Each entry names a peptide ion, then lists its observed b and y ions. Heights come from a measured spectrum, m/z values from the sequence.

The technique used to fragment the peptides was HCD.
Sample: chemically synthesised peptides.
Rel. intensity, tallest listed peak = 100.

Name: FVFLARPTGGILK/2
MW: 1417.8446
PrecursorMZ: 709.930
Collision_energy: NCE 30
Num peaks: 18
147.113 89 y1
247.144 44 b2
260.197 72 y2
394.213 26 b3
513.327 14 y10^2+
580.335 5 b11^2+
586.861 77 y11^2+
636.395 29 y12^2+
685.424 23 y7
734.435 19 b6
841.525 13 y8
912.562 30 y9
989.557 5 b9
1025.647 34 y10
1046.578 46 b10
1159.662 100 b11
1172.715 63 y11
1272.746 59 b12

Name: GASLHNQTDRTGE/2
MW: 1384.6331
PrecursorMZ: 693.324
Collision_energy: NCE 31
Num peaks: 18
216.098 29 b3
462.231 24 y4
466.241 38 b5
529.237 86 y9^2+
540.763 10 b10^2+
577.258 10 y5
580.284 14 b6
585.779 19 y10^2+
591.286 14 b11^2+
619.797 14 b12^2+
629.295 38 y11^2+
664.813 10 y12^2+
678.305 24 y6
708.342 10 b7
806.364 24 y7
920.407 100 y8
924.417 10 b9
1057.466 52 y9

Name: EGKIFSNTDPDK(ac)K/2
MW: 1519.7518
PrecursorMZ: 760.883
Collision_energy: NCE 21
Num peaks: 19
147.113 3 y1
315.166 12 b3
317.218 48 y2
428.250 24 b4
529.298 100 y4
575.319 13 b5
644.325 7 y5
662.351 3 b6
667.851 9 y11^2+
687.830 2 b12^2+
696.362 16 y12^2+
745.373 6 y6
859.416 11 y7
946.448 22 y8
992.468 68 b9
1093.516 44 y9
1204.548 31 b11
1206.600 21 y10
1374.654 6 b12

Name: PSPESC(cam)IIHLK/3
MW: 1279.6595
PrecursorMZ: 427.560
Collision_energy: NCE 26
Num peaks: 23
147.113 11 y1
185.092 44 b2
199.132 2 y3^2+
255.674 6 y4^2+
260.197 22 y2
312.216 3 y5^2+
392.231 5 y6^2+
397.256 41 y3
411.187 16 b4
435.747 5 y7^2+
498.219 9 b5
500.268 4 y8^2+
510.340 60 y4
511.242 4 b9^2+
548.795 100 y9^2+
592.311 27 y10^2+
623.424 28 y5
658.250 19 b6
771.334 6 b7
783.455 11 y6
870.487 37 y7
884.418 2 b8
999.529 19 y8

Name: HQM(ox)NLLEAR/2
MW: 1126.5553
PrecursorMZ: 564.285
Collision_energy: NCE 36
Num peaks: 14
175.119 34 y1
246.156 100 y2
266.125 75 b2
375.199 21 y3
413.160 2 b3
488.283 30 y4
527.203 7 b4
601.367 15 y5
640.287 10 b5
715.410 48 y6
753.371 5 b6
862.445 28 y7
882.414 8 b7
990.504 23 y8

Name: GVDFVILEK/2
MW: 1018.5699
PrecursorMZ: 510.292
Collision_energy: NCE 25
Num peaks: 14
147.113 4 y1
157.097 33 b2
272.124 17 b3
276.155 3 y2
389.239 8 y3
419.193 4 b4
432.247 2 y7^2+
502.324 14 y4
518.261 2 b5
601.392 20 y5
631.345 1 b6
748.460 22 y6
863.487 100 y7
873.472 2 b8

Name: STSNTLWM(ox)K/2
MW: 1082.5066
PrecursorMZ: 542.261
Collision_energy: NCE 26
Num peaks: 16
147.113 16 y1
189.087 47 b2
294.148 24 y2
390.162 6 b4
448.221 11 y7^2+
480.228 43 y3
491.210 4 b5
498.745 16 y8^2+
593.312 30 y4
604.294 3 b6
694.359 35 y5
790.373 3 b7
808.402 36 y6
895.434 100 y7
937.408 3 b8
996.482 1 y8

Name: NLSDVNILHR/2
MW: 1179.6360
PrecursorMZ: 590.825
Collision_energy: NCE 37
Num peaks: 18
175.119 33 y1
228.134 30 b2
312.178 19 y2
315.166 4 b3
326.698 1 y5^2+
376.232 2 y6^2+
425.262 22 y3
430.193 4 b4
433.746 1 y7^2+
477.262 4 y8^2+
529.262 6 b5
533.804 2 y9^2+
538.346 12 y4
652.389 35 y5
751.457 39 y6
866.484 31 y7
953.516 100 y8
1066.600 2 y9